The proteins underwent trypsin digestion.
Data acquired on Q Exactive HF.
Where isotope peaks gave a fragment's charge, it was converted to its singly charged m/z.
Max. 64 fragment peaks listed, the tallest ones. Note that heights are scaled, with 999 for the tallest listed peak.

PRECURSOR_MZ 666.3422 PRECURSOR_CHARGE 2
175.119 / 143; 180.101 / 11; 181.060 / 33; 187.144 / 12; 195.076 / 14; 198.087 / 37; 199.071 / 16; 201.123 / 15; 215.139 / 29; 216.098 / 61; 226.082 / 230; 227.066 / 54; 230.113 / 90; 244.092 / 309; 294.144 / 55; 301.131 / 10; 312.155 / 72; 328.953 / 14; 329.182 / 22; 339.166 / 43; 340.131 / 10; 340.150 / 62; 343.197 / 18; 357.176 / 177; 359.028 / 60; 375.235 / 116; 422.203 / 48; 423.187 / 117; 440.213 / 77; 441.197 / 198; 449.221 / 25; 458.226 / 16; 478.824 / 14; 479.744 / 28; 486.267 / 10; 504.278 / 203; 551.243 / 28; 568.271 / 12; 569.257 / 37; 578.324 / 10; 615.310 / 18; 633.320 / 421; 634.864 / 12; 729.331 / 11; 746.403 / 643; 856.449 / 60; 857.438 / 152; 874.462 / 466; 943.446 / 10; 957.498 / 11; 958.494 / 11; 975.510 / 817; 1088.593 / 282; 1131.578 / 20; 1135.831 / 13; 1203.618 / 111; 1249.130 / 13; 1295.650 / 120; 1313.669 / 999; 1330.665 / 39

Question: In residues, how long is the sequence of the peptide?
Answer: 11 residues in total.

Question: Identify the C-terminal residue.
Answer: R = arginine.

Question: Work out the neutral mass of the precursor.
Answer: 1330.670 Da [(m/z − 1.00728) × 2].

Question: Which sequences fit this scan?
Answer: QDITQLEESIR
Confidence: 0.99

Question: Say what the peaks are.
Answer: 175.119 is y1; 187.144 is internal-IT-CO; 201.123 is internal-SI; 215.139 is internal-IT; 216.098 is a2; 226.082 is b2-H2O; 227.066 is b2-NH3; 230.113 is internal-TQ; 244.092 is b2; 329.182 is a3; 339.166 is b3-H2O; 340.150 is b3-NH3; 343.197 is internal-ITQ; 357.176 is b3; 375.235 is y3; 440.213 is b4-H2O; 441.197 is b4-NH3; 458.226 is b4; 479.744 is y8-NH3^2; 486.267 is y4-H2O; 504.278 is y4; 568.271 is b5-H2O; 569.257 is b5-NH3; 615.310 is y5-H2O; 633.320 is y5; 746.403 is y6; 856.449 is y7-H2O; 857.438 is y7-NH3; 874.462 is y7; 957.498 is y8-H2O; 958.494 is y8-H2O+i; 975.510 is y8; 1088.593 is y9; 1203.618 is y10

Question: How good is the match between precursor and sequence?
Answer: A theoretical m/z of 666.3437 puts the error at -2.3 ppm.

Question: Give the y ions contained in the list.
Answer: y1, y3, y4, y5, y6, y7, y8, y9 and y10.